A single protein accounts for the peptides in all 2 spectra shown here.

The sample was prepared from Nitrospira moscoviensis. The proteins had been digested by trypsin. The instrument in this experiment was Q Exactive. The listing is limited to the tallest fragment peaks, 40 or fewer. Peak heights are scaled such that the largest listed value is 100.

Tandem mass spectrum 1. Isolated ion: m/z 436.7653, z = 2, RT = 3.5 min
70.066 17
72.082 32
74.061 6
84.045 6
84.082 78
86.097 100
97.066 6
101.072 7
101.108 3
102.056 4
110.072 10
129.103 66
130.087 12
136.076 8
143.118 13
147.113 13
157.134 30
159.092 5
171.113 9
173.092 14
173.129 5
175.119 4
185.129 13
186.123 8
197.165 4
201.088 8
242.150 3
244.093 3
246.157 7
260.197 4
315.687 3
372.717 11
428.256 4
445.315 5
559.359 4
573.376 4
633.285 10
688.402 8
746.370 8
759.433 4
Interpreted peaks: 84.045: immonium Q-NH3; 84.082: immonium K-NH3; 86.097: immonium L/I; 101.072: immonium Q; 101.108: immonium K; 129.103: y1-H2O; 130.087: y1-NH3; 147.113: y1; 157.134: a2; 185.129: b2; 260.197: y2; 428.256: prec-NH3++; 445.315: y4; 573.376: y5; 688.402: y6; 759.433: y7
Match: LADQGKLK (prob. 99%)

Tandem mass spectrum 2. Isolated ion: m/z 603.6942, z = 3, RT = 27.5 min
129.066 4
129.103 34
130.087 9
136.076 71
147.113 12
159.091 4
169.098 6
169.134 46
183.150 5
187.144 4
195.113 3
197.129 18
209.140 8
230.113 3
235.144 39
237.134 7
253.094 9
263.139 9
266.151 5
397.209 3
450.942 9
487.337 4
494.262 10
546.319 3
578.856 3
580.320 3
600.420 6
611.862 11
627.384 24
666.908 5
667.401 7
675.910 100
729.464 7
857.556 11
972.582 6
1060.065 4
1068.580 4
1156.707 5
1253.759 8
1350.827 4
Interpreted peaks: 129.103: y1-H2O; 130.087: y1-NH3; 136.076: immonium Y; 147.113: y1; 169.098: internal-PA; 169.134: internal-PV-CO; 195.113: internal-PP; 197.129: internal-PV; 235.144: a2; 263.139: b2; 266.151: internal-PPA; 397.209: internal-PAID; 487.337: y4; 494.262: internal-PPAID; 578.856: y10++; 600.420: y5; 627.384: y11++; 666.908: y12-H2O++; 667.401: y12-NH3++; 675.910: y12++; 729.464: y6; 857.556: y7; 972.582: y8; 1156.707: y10; 1253.759: y11; 1350.827: y12
Match: VYPVPPAIDKEIARLK (prob. 99%)

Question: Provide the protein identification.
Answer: Adenosylhomocysteinase (ahcY, A0A0K2G8F8).

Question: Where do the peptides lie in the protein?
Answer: LADQGKLK (10-17), VYPVPPAIDKEIARLK (377-392).

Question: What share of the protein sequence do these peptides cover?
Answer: Coverage: 24 of 418 residues, 6%.